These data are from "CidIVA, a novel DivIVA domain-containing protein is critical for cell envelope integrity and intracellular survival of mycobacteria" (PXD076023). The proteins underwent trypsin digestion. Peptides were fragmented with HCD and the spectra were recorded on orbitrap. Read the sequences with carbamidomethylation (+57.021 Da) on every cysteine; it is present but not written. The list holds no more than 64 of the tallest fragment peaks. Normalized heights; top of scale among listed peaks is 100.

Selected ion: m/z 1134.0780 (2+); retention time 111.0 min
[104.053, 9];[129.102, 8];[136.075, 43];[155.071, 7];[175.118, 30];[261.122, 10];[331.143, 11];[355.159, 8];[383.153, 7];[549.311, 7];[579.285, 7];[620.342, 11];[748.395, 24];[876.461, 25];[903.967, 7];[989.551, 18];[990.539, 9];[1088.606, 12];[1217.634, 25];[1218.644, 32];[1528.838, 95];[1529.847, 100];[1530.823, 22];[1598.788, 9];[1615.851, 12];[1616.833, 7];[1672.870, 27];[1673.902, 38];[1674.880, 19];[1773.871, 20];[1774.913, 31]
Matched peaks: 175.118: y1 +R | 549.311: y4 +QFV | 620.342: y5 +A | 748.395: y6 +Q | 876.461: y7 +Q | 989.551: y8 +L | 1088.606: y9 +V | 1217.634: y10 +E | 1528.838: y13 +PTI | 1615.851: y14 +S | 1672.870: y15 +G | 331.143: b4 | 104.053: immonium M | 136.075: immonium Y | 1218.644: y10 M+1 | 1529.847: y13 M+1
Proposed peptides:
- AAMGYTGSPTIEVLQQAQFVR - 0.99
PTMs: none
Molecular formula: C100H159N27O31S
Monoisotopic mass: 2266.1416 Da
Matched intensity: 70%
Measured neutral mass: 2266.141 Da